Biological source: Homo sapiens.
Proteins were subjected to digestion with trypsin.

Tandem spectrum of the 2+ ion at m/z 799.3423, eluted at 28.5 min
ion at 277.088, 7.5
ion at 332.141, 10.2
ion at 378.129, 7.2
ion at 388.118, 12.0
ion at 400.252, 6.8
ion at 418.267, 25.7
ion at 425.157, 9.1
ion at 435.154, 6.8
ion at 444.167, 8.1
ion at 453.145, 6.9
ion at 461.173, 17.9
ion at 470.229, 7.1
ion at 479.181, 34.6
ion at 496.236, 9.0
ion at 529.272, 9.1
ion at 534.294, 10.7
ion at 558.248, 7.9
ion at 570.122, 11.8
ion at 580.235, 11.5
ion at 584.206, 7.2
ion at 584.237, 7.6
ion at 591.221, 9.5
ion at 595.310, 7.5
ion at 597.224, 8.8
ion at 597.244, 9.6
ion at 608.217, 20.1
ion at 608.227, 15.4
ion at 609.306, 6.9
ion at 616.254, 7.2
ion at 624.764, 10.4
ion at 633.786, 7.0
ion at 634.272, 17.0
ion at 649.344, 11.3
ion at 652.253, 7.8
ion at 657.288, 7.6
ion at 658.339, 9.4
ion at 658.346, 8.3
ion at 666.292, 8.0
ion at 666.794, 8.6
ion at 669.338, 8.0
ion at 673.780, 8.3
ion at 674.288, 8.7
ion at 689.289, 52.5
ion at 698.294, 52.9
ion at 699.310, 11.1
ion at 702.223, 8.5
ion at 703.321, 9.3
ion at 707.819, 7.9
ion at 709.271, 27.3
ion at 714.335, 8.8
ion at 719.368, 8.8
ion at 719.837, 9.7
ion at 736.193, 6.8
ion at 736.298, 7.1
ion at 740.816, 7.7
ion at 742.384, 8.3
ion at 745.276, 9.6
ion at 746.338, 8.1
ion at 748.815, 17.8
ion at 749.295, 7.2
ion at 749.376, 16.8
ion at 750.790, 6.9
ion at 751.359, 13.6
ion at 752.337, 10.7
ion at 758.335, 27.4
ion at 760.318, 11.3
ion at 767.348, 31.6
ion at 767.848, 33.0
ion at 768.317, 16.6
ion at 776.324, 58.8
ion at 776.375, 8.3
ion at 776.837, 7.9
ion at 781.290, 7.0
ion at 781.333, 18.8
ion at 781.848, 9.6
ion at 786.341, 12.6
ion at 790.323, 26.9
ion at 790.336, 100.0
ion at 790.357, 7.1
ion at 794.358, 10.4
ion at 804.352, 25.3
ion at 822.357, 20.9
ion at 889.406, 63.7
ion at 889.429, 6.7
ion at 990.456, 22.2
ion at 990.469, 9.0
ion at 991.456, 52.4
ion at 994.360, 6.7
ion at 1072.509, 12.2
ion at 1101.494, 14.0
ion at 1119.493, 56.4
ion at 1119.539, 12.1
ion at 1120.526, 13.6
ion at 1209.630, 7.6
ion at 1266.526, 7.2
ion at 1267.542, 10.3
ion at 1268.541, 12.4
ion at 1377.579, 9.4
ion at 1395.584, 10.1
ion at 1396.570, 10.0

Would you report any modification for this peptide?
Yes, it is modified: oxidation on M4 and phosphorylation on Y8.

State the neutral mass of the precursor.
1596.670 Da, i.e. (m/z − 1.00728) × 2.

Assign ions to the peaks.
int EM[Oxidation]	277.09
b3	332.14
y4-H2O	400.25
y4	418.27
b4-H2O	461.17
b4	479.18
b5	608.23
y10-H2O++	624.76
y11-CH4SO++	666.29
y11-CH4SO++ isotope	666.79
y11-H2O++	689.29
y11++	698.29
b6	709.27
y12++	748.82
y6	776.32
precursor-H2O++	790.34
a7	794.36
b7-H2O	804.35
b7	822.36
y7	889.41
y8	990.46
y9-H2O	1101.49
y9	1119.49
y10	1266.53
y11-H2O	1377.58
y11	1395.58

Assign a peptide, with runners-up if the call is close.
TTEM[Oxidation]ETIY[Phospho]DLGTK, probability 0.99

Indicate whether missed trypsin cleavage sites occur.
The peptide contains none.